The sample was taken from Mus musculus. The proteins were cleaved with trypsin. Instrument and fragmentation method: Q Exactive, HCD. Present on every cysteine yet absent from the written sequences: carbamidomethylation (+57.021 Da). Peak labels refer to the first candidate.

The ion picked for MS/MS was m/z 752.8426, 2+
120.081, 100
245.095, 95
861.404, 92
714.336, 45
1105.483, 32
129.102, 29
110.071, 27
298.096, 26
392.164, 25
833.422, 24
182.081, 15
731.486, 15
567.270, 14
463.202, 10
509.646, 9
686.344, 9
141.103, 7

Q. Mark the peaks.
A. 120.081 -> imm. F, 245.095 -> int(PM(ox)), 861.404 -> b7, 714.336 -> b6, 1105.483 -> b9, 110.071 -> imm. H, 298.096 -> b2, 392.164 -> int(FPM(ox)), 182.081 -> y1, 567.270 -> b5, 463.202 -> int(PM(ox)FA), 686.344 -> a6

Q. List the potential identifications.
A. HCLGVFFPM(ox)FAY [95%]

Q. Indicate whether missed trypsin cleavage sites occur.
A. No missed sites.

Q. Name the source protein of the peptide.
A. Non-SMC condensin I complex, subunit G (Ncapg, E9PWG6), residues 748 to 759.

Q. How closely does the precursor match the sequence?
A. +1.8 ppm, based on a calculated m/z of 752.8412.

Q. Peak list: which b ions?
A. b2, b5, b6, b7 and b9.